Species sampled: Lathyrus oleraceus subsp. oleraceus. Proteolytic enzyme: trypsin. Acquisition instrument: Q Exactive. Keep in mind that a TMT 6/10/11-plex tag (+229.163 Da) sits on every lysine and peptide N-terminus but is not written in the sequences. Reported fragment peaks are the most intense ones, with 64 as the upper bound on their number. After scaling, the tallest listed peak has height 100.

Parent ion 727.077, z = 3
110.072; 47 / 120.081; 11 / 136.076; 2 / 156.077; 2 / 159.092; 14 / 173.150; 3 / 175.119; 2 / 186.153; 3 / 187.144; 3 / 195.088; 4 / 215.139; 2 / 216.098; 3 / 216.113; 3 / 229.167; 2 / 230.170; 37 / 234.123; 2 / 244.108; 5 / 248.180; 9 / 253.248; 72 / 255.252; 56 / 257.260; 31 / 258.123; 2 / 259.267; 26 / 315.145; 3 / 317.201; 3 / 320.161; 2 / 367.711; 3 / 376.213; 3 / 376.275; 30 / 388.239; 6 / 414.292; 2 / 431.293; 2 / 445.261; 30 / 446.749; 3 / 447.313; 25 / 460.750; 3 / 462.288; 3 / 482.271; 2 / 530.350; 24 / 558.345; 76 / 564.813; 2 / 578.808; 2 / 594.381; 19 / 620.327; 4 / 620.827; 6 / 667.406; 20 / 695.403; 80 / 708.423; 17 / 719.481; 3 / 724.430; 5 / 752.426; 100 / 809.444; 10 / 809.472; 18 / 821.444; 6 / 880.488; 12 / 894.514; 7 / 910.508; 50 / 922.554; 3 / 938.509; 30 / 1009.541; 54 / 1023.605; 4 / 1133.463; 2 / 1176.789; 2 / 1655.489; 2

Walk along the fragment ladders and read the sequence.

Given a precursor m/z of 727.077 and a charge of 3+, the neutral mass equals 2178.209 Da.

y series from the C-terminal end, starting value H2O + H+ (19.018):
y1 376.275: +357.257 = K(+229.16)
y2 447.313: +71.038 = A
y3 594.381: +147.068 = F
y4 708.423: +114.042 = N
y5 809.472: +101.049 = T
y6 922.554: +113.082 = L/I
y7 1023.605: +101.051 = T
Gap from the last y ion to MH+: 1155.61 = an unread stretch

Beginning at a proton (1.007), read the b ions from the N-terminus:
b1 317.201: +316.194 = S with the terminal +229.16
b2 388.239: +71.038 = A
b3 445.261: +57.022 = G
b4 558.345: +113.084 = L/I
b5 695.403: +137.058 = H
b6 752.426: +57.023 = G
b7 938.509: +186.083 = W
b8 1009.541: +71.032 = A

From b 1009.541, y 1023.605 and the neutral mass: 147.08 = F

Answer: the peptide is SAGLHGWAFTLTNFAK, with calculated mass 2178.199 Da. The steps do not tell L from I, so the letters chosen there are not shown by the ladders.

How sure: firm, 99%
Interpreted peaks: 376.275 -> y1+ +K | 447.313 -> y2+ +A | 594.381 -> y3+ +F | 708.423 -> y4+ +N | 809.472 -> y5+ +T | 922.554 -> y6+ +L | 1023.605 -> y7+ +T | 317.201 -> b1+ +S | 388.239 -> b2+ +A | 445.261 -> b3+ +G | 558.345 -> b4+ +L | 695.403 -> b5+ +H | 752.426 -> b6+ +G | 938.509 -> b7+ +W | 1009.541 -> b8+ +A | 578.808 -> b9++ +F | 367.711 -> b6-H2O++ | 460.750 -> b7-H2O++ | 620.327 -> b10-H2O++ | 530.350 -> a4+ | 667.406 -> a5+ | 724.430 -> a6+ | 910.508 -> a7+ | 187.144 -> TL-CO internal | 195.088 -> HG internal | 215.139 -> TL internal | 216.098 -> TN internal | 216.113 -> GW-CO internal | 244.108 -> GW internal | 258.123 -> WA internal | 315.145 -> GWA internal | 320.161 -> AFT internal | 110.072 -> imm H | 120.081 -> imm F | 159.092 -> imm W | 230.170 -> cleaved tag